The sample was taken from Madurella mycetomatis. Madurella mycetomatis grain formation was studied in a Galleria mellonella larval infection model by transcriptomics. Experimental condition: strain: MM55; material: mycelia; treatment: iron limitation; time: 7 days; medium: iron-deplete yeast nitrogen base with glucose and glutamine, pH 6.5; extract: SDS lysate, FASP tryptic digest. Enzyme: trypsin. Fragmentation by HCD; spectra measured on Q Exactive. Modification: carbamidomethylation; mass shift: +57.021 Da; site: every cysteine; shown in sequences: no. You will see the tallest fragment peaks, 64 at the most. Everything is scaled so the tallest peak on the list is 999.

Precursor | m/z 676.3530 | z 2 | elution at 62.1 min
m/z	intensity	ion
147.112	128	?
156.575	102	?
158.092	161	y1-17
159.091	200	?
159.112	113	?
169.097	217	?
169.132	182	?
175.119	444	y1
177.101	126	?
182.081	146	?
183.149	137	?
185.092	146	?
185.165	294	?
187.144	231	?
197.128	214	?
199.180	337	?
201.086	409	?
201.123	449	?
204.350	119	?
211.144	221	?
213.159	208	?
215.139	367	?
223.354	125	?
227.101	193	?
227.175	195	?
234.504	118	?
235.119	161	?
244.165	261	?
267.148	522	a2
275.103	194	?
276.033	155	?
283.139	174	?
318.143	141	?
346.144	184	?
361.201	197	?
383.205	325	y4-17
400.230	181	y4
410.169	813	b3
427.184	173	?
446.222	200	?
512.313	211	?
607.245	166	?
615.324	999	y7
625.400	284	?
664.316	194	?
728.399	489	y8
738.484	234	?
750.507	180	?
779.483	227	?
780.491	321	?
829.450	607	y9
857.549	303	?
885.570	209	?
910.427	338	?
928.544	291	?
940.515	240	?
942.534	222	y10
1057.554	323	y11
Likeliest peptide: FFDITIGGTPAGR, probability 0.99
Precursor mass error: -1.3 ppm | Bond coverage: 7 of 12 | From protein: peptidylprolyl isomerase (MMYC01_201904, A0A175WBJ4) | Protein positions: 14-26 | Peptide ends: one end was not made by the enzyme | Residues whose order the peaks leave open: G7-T9, P10-G12